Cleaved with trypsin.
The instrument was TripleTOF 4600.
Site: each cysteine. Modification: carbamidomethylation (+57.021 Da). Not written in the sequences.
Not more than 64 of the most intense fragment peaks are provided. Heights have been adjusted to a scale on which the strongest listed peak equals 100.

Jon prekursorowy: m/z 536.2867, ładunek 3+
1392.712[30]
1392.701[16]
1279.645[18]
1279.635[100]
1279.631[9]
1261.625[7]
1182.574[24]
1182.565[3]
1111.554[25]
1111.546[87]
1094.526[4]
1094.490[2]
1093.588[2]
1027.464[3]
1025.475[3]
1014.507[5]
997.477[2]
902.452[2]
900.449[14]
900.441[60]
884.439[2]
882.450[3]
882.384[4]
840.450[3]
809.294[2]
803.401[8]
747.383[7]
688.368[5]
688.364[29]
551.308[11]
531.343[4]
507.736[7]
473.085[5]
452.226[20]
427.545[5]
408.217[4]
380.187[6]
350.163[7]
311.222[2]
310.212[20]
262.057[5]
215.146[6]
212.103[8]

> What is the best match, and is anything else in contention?
ITLPAPNPDHVGGYR [0.99]

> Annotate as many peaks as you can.
452.226  y4
688.364  y6
900.441  y8
507.736  y9²⁺
1111.546  y10
1182.565  y11
1279.631  y12
1392.701  y13
747.383  y14²⁺
1094.490  y10-NH3
1261.625  y12-H2O
310.212  b3-H2O
902.452  b9-NH3
212.103  internal PN